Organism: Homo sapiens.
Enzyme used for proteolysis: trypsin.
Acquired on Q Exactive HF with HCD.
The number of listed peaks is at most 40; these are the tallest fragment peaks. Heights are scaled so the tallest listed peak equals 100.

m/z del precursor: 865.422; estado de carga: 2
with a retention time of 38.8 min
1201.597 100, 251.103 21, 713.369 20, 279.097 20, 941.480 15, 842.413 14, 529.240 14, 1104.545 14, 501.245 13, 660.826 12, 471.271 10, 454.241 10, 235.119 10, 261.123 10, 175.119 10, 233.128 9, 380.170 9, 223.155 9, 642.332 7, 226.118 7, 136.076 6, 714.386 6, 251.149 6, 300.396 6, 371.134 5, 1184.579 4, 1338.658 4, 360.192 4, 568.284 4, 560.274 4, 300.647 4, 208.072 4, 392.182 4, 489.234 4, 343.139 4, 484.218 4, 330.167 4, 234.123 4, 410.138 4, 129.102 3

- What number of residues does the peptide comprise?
  15 residues in total.

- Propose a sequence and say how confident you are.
  1) DYLHPYVEAGNPQAR	99%

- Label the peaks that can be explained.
  Imm-Y	136.08
y1	175.12
internal-LH-CO	223.16
internal-PQ	226.12
internal-PY-CO	233.13
internal-HP	235.12
a2	251.10
internal-LH	251.15
internal-PY	261.12
b2	279.10
internal-PYV	360.19
b3	392.18
y4-NH3	454.24
y4	471.27
internal-PYVE	489.23
a4	501.25
b4	529.24
internal-PYVEA	560.27
y5-NH3	568.28
y6	642.33
y12-H2O 2+	660.83
y7	713.37
y8	842.41
y9	941.48
y10	1104.55
y11-NH3	1184.58
y11	1201.60
y12	1338.66

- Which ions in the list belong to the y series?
  y1, y4, y6, y7, y8, y9, y10, y11 and y12.

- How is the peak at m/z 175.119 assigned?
  At m/z 175.119 the ion is y1, which denotes the last residue (R), charge 1+.

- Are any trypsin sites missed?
  Missed sites: 0.

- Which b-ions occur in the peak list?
  b2, b3 and b4.